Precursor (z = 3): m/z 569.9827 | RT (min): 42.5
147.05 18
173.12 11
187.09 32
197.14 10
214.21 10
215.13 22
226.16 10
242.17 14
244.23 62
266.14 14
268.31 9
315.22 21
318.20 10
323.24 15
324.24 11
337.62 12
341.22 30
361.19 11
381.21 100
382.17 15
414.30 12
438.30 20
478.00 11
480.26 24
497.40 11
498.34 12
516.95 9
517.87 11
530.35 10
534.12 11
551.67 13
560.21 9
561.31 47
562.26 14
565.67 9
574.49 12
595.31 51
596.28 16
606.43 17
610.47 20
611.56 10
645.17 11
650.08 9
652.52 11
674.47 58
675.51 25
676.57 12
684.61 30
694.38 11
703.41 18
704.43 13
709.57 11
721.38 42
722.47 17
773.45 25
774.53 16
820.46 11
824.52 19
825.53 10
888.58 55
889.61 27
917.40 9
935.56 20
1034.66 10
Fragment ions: 147.05: y1 | 244.23: y2 | 315.22: y3 | 414.30: y4 | 561.31: y5 | 674.47: y6 | 773.45: y7 | 888.58: y8 | 684.61: y13++ | 242.17: b2 | 341.22: b3 | 438.30: b4 | 606.43: b6 | 721.38: b7 | 820.46: b8 | 935.56: b9 | 1034.66: b10 | 517.87: b10++ | 574.49: b11++ | 226.16: y2-H2O | 323.24: b3-H2O | 703.41: b7-H2O | 214.21: a2 | 562.26: y5 isotope | 675.51: y6 isotope | 722.47: b7 isotope | 774.53: y7 isotope | 889.61: y8 isotope
Putative IDs:
* QIVPPADVDVIM[Oxidation]VAPK [very strong]
Modifications: oxidation on M12
Formula: C77H130N18O23S
Precursor mass error: -0.8 ppm
Order taken from the database: Q1-I2, P5-A6

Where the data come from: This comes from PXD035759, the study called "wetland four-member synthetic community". Sample conditions: organism: Ruminiclostridium cellulolyticum + Desulfovibrio vulgaris + Methanospirillum hungatei + Methanosaeta concilii; strain: H10 + Hildenborough + JF-1 + GP6; material: cells (quad-culture cell pellet); medium: modified VM medium with 10 g/L cellulose. Digestion was done with trypsin. Acquired on LTQ Orbitrap Elite with HCD. The fragment scans are low resolution (about ±0.5 m/z).